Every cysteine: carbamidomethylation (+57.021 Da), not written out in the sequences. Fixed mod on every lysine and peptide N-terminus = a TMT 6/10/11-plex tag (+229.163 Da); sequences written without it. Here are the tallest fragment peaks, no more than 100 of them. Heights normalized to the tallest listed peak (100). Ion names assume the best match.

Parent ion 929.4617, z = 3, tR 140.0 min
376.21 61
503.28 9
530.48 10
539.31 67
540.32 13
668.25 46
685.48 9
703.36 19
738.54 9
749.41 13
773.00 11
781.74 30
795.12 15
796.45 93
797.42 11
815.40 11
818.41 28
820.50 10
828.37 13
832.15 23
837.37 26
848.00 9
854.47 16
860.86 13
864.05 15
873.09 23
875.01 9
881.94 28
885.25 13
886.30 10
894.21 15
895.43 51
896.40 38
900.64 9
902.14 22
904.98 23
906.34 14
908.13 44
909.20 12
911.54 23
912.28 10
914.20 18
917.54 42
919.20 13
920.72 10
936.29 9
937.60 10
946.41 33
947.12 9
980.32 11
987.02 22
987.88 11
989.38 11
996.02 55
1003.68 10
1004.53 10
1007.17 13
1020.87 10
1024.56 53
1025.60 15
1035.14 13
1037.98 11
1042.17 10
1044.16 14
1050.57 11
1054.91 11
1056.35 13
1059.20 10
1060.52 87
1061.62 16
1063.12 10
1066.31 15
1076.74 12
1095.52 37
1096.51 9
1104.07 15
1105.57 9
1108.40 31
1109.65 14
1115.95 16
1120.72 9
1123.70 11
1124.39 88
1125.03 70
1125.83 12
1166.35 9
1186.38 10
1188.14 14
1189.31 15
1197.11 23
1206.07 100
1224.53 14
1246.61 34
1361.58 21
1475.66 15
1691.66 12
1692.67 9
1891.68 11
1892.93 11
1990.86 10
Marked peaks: y1+ = 376.21 | y2+ = 539.31 | y3+ = 668.25 | y4+ = 796.45 | y5+ = 895.43 | y6+ = 1024.56 | y7+ = 1095.52 | y8+ = 1224.53 | y12++ = 864.05 | b3+ = 503.28 | b5+ = 703.36 | b6+ = 818.41 | b8+ = 1060.52 | b9+ = 1246.61 | b10+ = 1361.58 | b11+ = 1475.66 | b11++ = 738.54 | b12++ = 781.74 | b13+ = 1691.66 | b14++ = 881.94 | b15++ = 946.41 | b16+ = 1990.86 | b16++ = 996.02 | b18++ = 1124.39 | b19++ = 1206.07 | b12-H2O++ = 773.00 | b13-H2O++ = 837.37 | b14-H2O++ = 873.09 | b15-H2O++ = 937.60 | b16-H2O++ = 987.02 | b19-H2O++ = 1197.11 | y2+ isotope = 540.32 | y4+ isotope = 797.42 | y6+ isotope = 1025.60 | b8+ isotope = 1061.62 | y7+ isotope = 1096.51 | b13+ isotope = 1692.67
Ranked matches:
- TATSLDLEWDNSEAEVQEYK (99%)
Molecular formula: C116[13C]8H190N26[15N]2O44 | Calculated monoisotopic mass: 2785.3700 Da | Precursor error: -2.4 ppm | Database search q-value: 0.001 | Protein: Tenascin-R (TNR, Q92752) | Location: 606-625 | Organism: Homo sapiens | Order not fixed by the main ion series: T1-T3, S4-L5, L7-E8

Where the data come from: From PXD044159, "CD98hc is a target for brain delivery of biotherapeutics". The sample was sourced from Homo sapiens. Digestion: trypsin. Spectra were recorded on Orbitrap Fusion using CID fragmentation. Fragment masses are of low resolution, good to about 0.5 m/z.